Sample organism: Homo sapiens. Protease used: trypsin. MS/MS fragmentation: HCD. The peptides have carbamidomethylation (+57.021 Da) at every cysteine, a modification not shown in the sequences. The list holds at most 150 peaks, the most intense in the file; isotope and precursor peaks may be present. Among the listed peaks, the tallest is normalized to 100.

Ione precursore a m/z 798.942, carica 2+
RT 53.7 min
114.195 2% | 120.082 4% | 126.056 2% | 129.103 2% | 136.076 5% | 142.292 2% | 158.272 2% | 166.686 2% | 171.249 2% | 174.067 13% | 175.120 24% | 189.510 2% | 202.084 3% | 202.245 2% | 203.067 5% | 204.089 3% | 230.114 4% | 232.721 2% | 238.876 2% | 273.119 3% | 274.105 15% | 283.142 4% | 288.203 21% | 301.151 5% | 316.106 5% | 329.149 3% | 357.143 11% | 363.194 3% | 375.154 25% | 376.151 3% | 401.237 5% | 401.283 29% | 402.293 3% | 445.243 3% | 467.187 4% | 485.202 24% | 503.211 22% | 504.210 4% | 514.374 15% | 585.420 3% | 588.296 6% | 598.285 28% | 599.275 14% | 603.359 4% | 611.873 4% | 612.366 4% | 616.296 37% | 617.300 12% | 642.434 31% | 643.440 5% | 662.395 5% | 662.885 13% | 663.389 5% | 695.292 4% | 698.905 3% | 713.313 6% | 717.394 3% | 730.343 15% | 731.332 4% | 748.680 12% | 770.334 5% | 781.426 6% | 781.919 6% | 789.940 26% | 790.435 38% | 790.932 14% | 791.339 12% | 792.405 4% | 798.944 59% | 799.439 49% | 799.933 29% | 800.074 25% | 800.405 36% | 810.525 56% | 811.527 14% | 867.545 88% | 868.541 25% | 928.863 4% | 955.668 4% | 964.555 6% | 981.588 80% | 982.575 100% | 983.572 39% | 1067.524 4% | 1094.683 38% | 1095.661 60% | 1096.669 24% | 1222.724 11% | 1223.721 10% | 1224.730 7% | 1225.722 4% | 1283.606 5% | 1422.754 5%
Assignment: SNATQLDGPAGALLLR
Chance of being right: 99%
Next best: nothing close
Modifications: none | Calculated mass: 1595.8631 Da | Protein match: Vasopressin-neurophysin 2-copeptin (AVP, P01185) | Neutral mass: 1595.869 Da | Residues the ladder does not order: S1-N2, P9-A10, G11-A12
Marked peaks:
- y1, 175.120
- b2, 202.084
- internal TQ, 230.114
- b3, 273.119
- internal GPAG, 283.142
- y2, 288.203
- internal ATQ, 301.151
- b4-NH3, 357.143
- b5-NH3, 485.202
- y4, 514.374
- b6-NH3, 598.285
- y12-H2O²⁺, 603.359
- y12²⁺, 612.366
- y6, 642.434
- y6+i, 643.440
- y13²⁺, 662.885
- y13²⁺+i, 663.389
- b7-NH3, 713.313
- b7, 730.343
- b8-NH3, 770.334
- prec-H2O²⁺, 789.940
- prec-NH3²⁺, 790.435
- prec-NH3²⁺+i, 790.932
- prec²⁺, 798.944
- prec²⁺+i, 799.439
- prec²⁺+2i, 799.933
- y8, 810.525
- y8+i, 811.527
- y9, 867.545
- y9+i, 868.541
- y10-H2O, 964.555
- y10, 982.575
- y10+i, 983.572
- y11, 1095.661
- y11+i, 1096.669
- b15, 1422.754